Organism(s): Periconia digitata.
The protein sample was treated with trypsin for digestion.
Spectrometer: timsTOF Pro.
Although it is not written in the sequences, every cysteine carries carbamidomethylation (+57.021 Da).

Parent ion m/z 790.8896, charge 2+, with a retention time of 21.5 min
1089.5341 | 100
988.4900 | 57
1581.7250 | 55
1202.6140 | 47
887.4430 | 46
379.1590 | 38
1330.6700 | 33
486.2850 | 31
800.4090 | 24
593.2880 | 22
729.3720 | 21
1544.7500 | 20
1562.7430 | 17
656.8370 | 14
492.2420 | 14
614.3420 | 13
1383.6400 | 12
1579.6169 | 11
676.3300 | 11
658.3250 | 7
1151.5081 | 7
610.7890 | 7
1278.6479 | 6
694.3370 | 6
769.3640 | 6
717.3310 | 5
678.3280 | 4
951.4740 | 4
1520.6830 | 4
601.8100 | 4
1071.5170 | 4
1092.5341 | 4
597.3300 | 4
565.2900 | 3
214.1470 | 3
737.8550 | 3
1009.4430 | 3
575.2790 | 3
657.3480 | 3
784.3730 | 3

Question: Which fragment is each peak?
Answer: y4 486.2850, y5 614.3420, y6 729.3720, y7 800.4090, y8 887.4430, y9 988.4900, y10 1089.5341, y11 1202.6140, y11++ 601.8100, y12 1330.6700, b3 379.1590, b4 492.2420, b5 593.2880, b6 694.3370, y5-NH3 597.3300, y10-H2O 1071.5170, y12-H2O++ 656.8370, b5-H2O 575.2790, b6-H2O 676.3300, a5 565.2900

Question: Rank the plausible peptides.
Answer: SYQITTSADQPELK (0.99)

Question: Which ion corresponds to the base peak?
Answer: The annotation at m/z 1089.5341 is y10, which stands for the last 10 residues (TTSADQPELK), charge 1+.